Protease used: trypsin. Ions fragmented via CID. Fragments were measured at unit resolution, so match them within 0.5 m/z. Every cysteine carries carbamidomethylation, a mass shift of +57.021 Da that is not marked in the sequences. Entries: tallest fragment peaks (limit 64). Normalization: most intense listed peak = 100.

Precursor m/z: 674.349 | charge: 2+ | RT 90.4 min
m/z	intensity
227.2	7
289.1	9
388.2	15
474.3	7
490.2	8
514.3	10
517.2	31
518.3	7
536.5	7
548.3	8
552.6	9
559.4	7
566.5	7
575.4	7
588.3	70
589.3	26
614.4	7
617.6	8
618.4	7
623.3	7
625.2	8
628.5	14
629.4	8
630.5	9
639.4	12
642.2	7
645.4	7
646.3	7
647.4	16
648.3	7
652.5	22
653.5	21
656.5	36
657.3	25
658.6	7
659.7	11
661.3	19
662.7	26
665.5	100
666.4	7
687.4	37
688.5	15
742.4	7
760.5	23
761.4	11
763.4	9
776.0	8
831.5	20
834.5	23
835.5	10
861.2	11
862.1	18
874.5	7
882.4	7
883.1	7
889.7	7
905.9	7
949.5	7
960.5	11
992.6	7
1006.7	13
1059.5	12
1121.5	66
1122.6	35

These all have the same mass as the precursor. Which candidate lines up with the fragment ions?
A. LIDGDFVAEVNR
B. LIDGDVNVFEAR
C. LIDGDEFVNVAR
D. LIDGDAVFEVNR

Select A (LIDGDFVAEVNR). Ion types: b and y; matched: 17 for A, 7 for B, 8 for C and 14 for D.

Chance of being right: 0.99
Explained peaks: 227.2 = b2 | 289.1 = y2 | 388.2 = y3 | 514.3 = b5 | 517.2 = y4 | 518.3 = y4 13C | 588.3 = y5 | 589.3 = y5 13C | 661.3 = b6 | 665.5 = prec-H2O(2+) | 687.4 = y6 | 688.5 = y6 13C | 742.4 = b7-H2O | 760.5 = b7 | 761.4 = b7 13C | 831.5 = b8 | 834.5 = y7 | 835.5 = y7 13C | 949.5 = y8 | 960.5 = b9 | 1006.7 = y9 | 1059.5 = b10 | 1121.5 = y10 | 1122.6 = y10 13C